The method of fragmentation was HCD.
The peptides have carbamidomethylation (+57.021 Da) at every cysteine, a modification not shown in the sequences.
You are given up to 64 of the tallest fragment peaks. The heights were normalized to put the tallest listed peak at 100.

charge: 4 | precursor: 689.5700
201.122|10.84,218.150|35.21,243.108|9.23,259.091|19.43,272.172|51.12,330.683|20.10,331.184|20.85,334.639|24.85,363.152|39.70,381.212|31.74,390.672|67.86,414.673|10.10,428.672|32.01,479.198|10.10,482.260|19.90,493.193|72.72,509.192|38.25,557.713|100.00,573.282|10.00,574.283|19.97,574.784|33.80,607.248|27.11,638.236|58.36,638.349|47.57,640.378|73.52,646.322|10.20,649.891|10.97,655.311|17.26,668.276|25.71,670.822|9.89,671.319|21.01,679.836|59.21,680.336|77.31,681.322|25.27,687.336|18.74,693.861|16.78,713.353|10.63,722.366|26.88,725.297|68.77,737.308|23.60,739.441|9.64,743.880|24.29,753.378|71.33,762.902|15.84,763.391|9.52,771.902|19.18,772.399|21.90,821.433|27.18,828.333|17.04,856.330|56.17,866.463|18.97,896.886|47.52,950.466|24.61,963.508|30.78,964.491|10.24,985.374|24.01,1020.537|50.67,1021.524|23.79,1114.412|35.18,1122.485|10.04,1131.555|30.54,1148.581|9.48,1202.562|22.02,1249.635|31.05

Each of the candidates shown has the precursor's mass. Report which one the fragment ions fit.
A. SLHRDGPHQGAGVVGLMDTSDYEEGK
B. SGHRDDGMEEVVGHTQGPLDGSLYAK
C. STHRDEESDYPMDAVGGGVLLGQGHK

It is B, SGHRDDGMEEVVGHTQGPLDGSLYAK.

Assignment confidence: 0.90
Explained peaks: 218.150 is y2 +AK, 381.212 is y3 +Y, 638.349 is y6 +GSL, 753.378 is y7 +D, 866.463 is y8 +L, 963.508 is y9 +P, 482.260 is y9²⁺, 1020.537 is y10 +G, 1148.581 is y11 +Q, 1249.635 is y12 +T, 693.861 is y13²⁺ +H, 722.366 is y14²⁺ +G, 771.902 is y15²⁺ +V, 821.433 is y16²⁺ +V, 950.466 is y18²⁺ +EE, 668.276 is b6, 334.639 is b6²⁺, 725.297 is b7 +G, 363.152 is b7²⁺, 856.330 is b8 +M, 428.672 is b8²⁺, 985.374 is b9 +E, 493.193 is b9²⁺, 1114.412 is b10 +E, 557.713 is b10²⁺, 607.248 is b11²⁺ +V, 896.886 is b17²⁺, 201.122 is y2-NH3, 1131.555 is y11-NH3, 713.353 is y14-H2O²⁺, 762.902 is y15-H2O²⁺, 763.391 is y15-NH3²⁺, 1122.485 is b22-H2O²⁺, 259.091 is internal-EE, 772.399 is y15²⁺ M+1